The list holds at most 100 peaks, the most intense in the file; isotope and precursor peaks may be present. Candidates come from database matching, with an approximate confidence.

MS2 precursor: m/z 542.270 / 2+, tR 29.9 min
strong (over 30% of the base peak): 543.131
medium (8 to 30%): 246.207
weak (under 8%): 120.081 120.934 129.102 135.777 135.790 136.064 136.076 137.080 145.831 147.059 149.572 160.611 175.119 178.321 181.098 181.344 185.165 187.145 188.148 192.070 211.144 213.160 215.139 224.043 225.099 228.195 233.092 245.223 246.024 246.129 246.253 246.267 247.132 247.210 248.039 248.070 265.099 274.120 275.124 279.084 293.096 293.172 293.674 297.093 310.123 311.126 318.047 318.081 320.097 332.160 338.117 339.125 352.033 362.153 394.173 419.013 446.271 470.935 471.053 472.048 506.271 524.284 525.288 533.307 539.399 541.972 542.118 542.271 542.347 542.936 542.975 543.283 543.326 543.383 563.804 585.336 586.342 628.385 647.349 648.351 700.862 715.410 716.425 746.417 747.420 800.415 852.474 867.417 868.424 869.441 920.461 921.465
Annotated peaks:
y7 746.417
y6 647.349
Y immonium 136.076
a2 310.123
y7 13C 747.420
y8 920.461
b2 338.117
y6 13C 648.351
y5 533.307
y8 13C 921.465
y1 175.119
y4 446.271
a2 13C 311.126
Y immonium 13C 137.080
Leading candidate: YC(pam)VNSASLR
ID confidence: 0.90
PTMs: propionamide on C2
Elemental formula: C45H74N14O15S
Bond coverage: 6 of 8
Neutral mass: 1082.525 Da
Residues the ladder does not order: A6-L8

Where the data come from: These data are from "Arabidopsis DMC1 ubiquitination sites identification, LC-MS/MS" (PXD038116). In vitro ubiquitinated recombinant DMC1 reduced with DTT, alkylated with acrylamide, FASP trypsin digestion; nanoLC (EASY-nLC 1200, C18) on Orbitrap Fusion Lumos, data-dependent HCD MS/MS. Experimental condition: organism: Arabidopsis thaliana; material: recombinant DMC1 protein purified from Escherichia coli; treatment: in vitro ubiquitination assay. The peptides come from proteins digested with trypsin. MS used: Orbitrap Fusion Lumos.